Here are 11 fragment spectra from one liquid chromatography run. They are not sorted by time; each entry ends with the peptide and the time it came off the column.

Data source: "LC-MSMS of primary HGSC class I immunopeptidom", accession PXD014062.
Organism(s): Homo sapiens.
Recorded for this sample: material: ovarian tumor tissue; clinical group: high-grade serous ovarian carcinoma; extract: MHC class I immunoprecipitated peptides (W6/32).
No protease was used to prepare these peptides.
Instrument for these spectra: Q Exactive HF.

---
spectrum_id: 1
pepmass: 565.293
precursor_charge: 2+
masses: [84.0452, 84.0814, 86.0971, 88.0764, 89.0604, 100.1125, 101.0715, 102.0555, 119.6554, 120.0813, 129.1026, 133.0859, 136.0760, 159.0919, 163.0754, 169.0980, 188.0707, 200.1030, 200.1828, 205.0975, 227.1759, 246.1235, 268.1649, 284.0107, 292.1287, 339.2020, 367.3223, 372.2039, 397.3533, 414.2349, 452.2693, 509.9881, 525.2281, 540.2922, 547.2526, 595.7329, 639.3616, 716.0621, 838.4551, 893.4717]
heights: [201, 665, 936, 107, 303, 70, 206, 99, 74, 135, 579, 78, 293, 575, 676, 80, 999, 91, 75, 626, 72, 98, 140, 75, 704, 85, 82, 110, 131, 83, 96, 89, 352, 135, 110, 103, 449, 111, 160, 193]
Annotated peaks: 205.0975 is y(1) +W | 292.1287 is y(2) +S | 372.2039 is b(3) +KGW | 540.2922 is b(5) +PA | 639.3616 is b(6) +V | 838.4551 is b(8) +AQ | 169.0980 is b(2)-NH3 | 268.1649 is int PAV | 339.2020 is int PAVA | 84.0452 is imm(Q-NH3) | 84.0814 is imm(K-NH3) | 101.0715 is imm(Q) | 159.0919 is imm(W)
Peptide call: KGWPAVAQSW 99%
Elution time: 49.2 minutes

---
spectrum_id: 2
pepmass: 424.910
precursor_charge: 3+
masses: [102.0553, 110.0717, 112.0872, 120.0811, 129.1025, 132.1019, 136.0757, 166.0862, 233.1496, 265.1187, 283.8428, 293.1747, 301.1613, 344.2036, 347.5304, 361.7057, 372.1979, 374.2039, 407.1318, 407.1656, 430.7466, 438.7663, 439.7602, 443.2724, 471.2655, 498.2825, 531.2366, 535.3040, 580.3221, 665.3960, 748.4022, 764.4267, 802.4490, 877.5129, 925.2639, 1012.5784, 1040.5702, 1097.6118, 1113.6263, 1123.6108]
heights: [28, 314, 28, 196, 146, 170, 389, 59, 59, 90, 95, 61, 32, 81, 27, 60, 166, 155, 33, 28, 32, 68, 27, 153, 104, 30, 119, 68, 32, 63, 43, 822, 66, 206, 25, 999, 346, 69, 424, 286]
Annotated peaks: 132.1019 is y(1) +L | 233.1496 is y(2) +T | 665.3960 is y(5) +RLY | 802.4490 is y(6) +H | 301.1613 is b(3) +RSG | 372.1979 is b(4) +A | 471.2655 is b(5) +V | 764.4267 is b(7) +HR | 877.5129 is b(8) +L | 1040.5702 is b(9) +Y | 374.2039 is b(7)-NH3^2+ | 430.7466 is b(8)-NH3^2+ | 1123.6108 is b(10)-H2O | 344.2036 is a(4) | 443.2724 is a(5) | 1012.5784 is a(9) | 265.1187 is int YT | 110.0717 is imm(H) | 112.0872 is imm(R-NH3) | 136.0757 is imm(Y)
Peptide call: RSGAVHRLYTL 99%
Elution time: 32.4 minutes

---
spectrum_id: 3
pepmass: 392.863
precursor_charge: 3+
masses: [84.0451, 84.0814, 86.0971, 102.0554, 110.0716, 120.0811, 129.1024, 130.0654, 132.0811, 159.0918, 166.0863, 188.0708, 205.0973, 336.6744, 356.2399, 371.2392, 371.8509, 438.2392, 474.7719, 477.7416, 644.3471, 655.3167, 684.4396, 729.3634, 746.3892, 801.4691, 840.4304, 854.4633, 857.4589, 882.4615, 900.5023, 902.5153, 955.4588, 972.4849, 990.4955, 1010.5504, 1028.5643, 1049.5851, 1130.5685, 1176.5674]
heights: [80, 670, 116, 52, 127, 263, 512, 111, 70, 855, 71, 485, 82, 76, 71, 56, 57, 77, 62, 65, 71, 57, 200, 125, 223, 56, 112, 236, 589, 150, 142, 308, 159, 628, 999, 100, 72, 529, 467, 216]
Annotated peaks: 205.0973 is y(1) +W | 336.6744 is b(5)^2+ | 729.3634 is b(6) +G | 857.4589 is b(7) +K | 972.4849 is b(8) +D | 655.3167 is b(5)-NH3 | 840.4304 is b(7)-NH3 | 955.4588 is b(8)-NH3 | 477.7416 is b(8)-H2O^2+ | 1176.5674 is prec | 84.0451 is imm(E-H2O) | 84.0814 is imm(K-NH3) | 102.0554 is imm(E) | 159.0918 is imm(W)
Peptide call: RTREEGKDW 99%
Elution time: 15.2 minutes

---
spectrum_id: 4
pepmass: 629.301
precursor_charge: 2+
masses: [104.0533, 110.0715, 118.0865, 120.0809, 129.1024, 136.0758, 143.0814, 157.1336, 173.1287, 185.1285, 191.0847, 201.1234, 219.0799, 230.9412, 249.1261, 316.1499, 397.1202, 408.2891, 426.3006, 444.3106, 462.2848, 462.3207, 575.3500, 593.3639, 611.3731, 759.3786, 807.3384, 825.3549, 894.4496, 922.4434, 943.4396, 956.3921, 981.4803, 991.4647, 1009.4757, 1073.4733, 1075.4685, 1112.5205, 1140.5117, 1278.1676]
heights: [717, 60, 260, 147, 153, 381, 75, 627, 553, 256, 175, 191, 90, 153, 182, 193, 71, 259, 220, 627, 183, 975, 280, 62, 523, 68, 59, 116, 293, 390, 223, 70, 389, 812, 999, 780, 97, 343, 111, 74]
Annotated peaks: 118.0865 is y(1) +V | 249.1261 is y(2) +M | 1073.4733 is y(9) | 185.1285 is b(2) +AL | 759.3786 is b(7) | 922.4434 is b(8) +Y | 1009.4757 is b(9) +S | 1140.5117 is b(10) +M | 991.4647 is b(9)-H2O | 157.1336 is a(2) | 894.4496 is a(8) | 981.4803 is a(9) | 1112.5205 is a(10) | 191.0847 is int SM-CO | 219.0799 is int SM | 104.0533 is imm(M) | 136.0758 is imm(Y)
Peptide call: ALMERTGYSMV 99%
Elution time: 40.5 minutes

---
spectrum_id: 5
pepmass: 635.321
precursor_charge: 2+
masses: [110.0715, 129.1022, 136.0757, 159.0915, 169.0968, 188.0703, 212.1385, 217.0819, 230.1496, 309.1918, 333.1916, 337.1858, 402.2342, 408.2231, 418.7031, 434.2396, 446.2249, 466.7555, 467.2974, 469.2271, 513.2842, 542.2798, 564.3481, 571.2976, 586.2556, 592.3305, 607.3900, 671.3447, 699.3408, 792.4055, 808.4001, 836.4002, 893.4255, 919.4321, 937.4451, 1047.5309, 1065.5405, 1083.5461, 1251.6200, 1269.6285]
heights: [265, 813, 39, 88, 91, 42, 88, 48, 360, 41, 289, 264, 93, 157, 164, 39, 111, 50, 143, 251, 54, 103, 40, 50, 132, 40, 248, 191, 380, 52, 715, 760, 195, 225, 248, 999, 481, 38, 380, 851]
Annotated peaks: 333.1916 is y(2) +KW | 434.2396 is y(3) +T | 571.2976 is y(4) +H | 513.2842 is y(8)^2+ | 586.2556 is b(5) | 699.3408 is b(6) +L | 836.4002 is b(7) +H | 418.7031 is b(7)^2+ | 937.4451 is b(8) +T | 469.2271 is b(8)^2+ | 1065.5405 is b(9) +K | 919.4321 is b(8)-H2O | 1047.5309 is b(9)-H2O | 217.0819 is a(2) | 671.3447 is a(6) | 808.4001 is a(7) | 1269.6285 is prec | 212.1385 is int TK-H2O | 230.1496 is int TK | 110.0715 is imm(H) | 159.0915 is imm(W)
Peptide call: DEARNLHTKW 99%
Elution time: 26.2 minutes

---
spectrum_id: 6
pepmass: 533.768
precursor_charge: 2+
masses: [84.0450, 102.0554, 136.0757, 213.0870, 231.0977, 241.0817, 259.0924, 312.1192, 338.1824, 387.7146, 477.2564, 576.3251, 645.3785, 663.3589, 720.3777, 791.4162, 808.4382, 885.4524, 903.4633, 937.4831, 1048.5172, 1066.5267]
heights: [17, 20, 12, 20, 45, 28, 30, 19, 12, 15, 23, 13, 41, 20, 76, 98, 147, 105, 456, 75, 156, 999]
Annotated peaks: 338.1824 is y(2) +RY | 808.4382 is y(7) | 937.4831 is y(8) +E | 259.0924 is b(2) +EE | 885.4524 is b(8) | 477.2564 is y(3)-NH3 | 576.3251 is y(4)-NH3 | 663.3589 is y(5)-NH3 | 720.3777 is y(6)-NH3 | 791.4162 is y(7)-NH3 | 241.0817 is b(2)-H2O | 312.1192 is b(3)-H2O | 102.0554 is a(1) | 231.0977 is a(2) | 1066.5267 is prec | 84.0450 is imm(E-H2O) | 136.0757 is imm(Y)
Peptide call: EEAGSVRRY 99%
Elution time: 14.7 minutes

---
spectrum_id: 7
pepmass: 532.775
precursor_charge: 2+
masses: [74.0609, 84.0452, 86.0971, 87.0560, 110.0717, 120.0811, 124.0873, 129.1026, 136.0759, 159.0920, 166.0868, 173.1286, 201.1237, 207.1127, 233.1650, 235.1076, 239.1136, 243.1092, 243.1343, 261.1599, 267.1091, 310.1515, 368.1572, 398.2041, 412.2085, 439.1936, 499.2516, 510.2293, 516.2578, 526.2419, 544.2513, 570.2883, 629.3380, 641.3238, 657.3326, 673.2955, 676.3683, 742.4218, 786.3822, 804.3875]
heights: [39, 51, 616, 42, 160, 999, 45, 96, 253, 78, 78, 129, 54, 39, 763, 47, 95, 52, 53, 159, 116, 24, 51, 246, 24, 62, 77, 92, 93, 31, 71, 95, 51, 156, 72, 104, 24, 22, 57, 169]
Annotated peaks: 398.2041 is y(3) +HEL | 499.2516 is y(4) +T | 570.2883 is y(5) +A | 641.3238 is y(6) +A | 804.3875 is y(7) +Y | 261.1599 is b(2) +FL | 243.1343 is y(2)-H2O | 233.1650 is a(2) | 207.1127 is int YA-CO | 235.1076 is int YA | 239.1136 is int TH | 267.1091 is int HE | 310.1515 is int ATH | 368.1572 is int THE | 439.1936 is int ATHE | 74.0609 is imm(T) | 84.0452 is imm(E-H2O) | 86.0971 is imm(L/I) | 110.0717 is imm(H) | 120.0811 is imm(F) | 136.0759 is imm(Y)
Peptide call: FLYAATHEL 99%
Elution time: 44.1 minutes

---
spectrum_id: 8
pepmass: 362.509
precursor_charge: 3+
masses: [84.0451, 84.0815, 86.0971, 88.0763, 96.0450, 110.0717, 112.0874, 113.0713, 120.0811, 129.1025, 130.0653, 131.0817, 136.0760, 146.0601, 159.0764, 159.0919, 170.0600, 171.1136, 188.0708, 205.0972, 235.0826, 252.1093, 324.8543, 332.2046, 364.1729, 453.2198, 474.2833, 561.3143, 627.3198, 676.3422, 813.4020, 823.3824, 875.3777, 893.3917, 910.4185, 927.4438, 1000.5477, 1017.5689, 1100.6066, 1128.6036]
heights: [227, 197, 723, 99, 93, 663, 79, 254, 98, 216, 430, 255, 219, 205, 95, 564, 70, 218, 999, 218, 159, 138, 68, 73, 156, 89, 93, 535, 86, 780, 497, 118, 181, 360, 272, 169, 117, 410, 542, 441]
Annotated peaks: 205.0972 is y(1) +W | 474.2833 is y(3) +RL | 561.3143 is y(4) +S | 676.3422 is y(5) +D | 813.4020 is y(6) +H | 927.4438 is y(7) +N | 159.0764 is b(2) +GT | 910.4185 is y(7)-NH3 | 131.0817 is a(2) | 252.1093 is int NH | 86.0971 is imm(L/I) | 110.0717 is imm(H) | 112.0874 is imm(R-NH3) | 159.0919 is imm(W)
Peptide call: GTNHDSRLW 99%
Elution time: 31.7 minutes

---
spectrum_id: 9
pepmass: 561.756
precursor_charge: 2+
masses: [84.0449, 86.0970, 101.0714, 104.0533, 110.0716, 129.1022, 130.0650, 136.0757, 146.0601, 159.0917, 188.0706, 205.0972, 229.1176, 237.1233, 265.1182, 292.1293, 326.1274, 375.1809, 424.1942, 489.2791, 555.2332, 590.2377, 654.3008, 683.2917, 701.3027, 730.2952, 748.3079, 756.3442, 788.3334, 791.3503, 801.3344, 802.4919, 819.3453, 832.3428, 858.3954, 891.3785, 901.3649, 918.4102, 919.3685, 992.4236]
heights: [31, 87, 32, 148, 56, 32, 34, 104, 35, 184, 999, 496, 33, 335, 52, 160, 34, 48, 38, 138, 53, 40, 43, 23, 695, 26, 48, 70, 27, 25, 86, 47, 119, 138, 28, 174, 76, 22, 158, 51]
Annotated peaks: 205.0972 is y(1) +W | 858.3954 is y(8) | 265.1182 is b(2) +TY | 590.2377 is b(5) +MGH | 748.3079 is b(7) +TG | 819.3453 is b(8) +A | 918.4102 is b(9) +V | 730.2952 is b(7)-H2O | 801.3344 is b(8)-H2O | 237.1233 is a(2) | 791.3503 is a(8) | 326.1274 is int MGH | 104.0533 is imm(M) | 110.0716 is imm(H) | 136.0757 is imm(Y) | 159.0917 is imm(W)
Peptide call: TYMGHTGAVW 99%
Likely co-fragmented peptide: MSRGPGDMSW, 2+, precursor 562.24. Ions: 292.1293 is y(2) | 375.1809 is b(3) | 701.3027 is b(7) | 832.3428 is b(8) | 992.4236 is y(9)
Elution time: 40.4 minutes

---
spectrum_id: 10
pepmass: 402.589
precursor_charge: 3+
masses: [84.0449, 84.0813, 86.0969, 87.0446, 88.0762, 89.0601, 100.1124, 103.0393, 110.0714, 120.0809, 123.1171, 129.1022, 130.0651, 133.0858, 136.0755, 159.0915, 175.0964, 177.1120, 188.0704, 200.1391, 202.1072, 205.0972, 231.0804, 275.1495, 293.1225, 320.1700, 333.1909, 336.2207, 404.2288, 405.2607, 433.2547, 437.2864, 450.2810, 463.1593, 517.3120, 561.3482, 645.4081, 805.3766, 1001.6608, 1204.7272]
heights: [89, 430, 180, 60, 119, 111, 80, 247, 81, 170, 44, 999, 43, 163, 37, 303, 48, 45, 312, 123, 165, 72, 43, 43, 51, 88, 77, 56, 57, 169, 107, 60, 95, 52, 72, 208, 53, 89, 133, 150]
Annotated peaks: 205.0972 is y(1) +W | 333.1909 is y(2) +K | 404.2288 is y(3) +A | 517.3120 is y(4) +L | 645.4081 is y(5) +K | 320.1700 is b(2) +RY | 433.2547 is b(3) +I | 561.3482 is b(4) +K | 437.2864 is b(7)^2+ +KLA | 1001.6608 is b(8) +K | 336.2207 is b(5)-H2O^2+ | 405.2607 is a(3) | 84.0813 is imm(K-NH3) | 86.0969 is imm(L/I) | 136.0755 is imm(Y) | 159.0915 is imm(W)
Peptide call: RYIKKLAKW 99%
Elution time: 25.9 minutes

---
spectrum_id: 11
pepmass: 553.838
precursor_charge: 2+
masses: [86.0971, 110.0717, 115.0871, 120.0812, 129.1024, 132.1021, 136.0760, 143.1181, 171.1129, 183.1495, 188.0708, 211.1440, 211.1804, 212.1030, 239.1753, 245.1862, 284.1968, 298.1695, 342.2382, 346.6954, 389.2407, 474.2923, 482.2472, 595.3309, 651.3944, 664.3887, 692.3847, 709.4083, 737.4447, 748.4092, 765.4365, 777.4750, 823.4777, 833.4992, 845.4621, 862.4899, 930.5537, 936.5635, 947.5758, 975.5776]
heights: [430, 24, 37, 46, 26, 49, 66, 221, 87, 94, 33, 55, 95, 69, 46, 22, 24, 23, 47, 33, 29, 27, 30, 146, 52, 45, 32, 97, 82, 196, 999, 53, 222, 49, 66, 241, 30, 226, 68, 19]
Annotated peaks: 132.1021 is y(1) +L | 245.1862 is y(2) +L | 342.2382 is y(3) +P | 823.4777 is y(7) | 936.5635 is y(8) +L | 171.1129 is b(2) +GL | 284.1968 is b(3) +L | 651.3944 is b(6) +NRP | 765.4365 is b(7) +N | 862.4899 is b(8) +P | 975.5776 is b(9) +L | 748.4092 is b(7)-NH3 | 845.4621 is b(8)-NH3 | 143.1181 is a(2) | 737.4447 is a(7) | 947.5758 is a(9) | 183.1495 is int PL-CO | 211.1440 is int PL | 212.1030 is int PN | 482.2472 is int NRPN | 86.0971 is imm(L/I)
Peptide call: GLLNRPNPLL 99%
Elution time: 50.1 minutes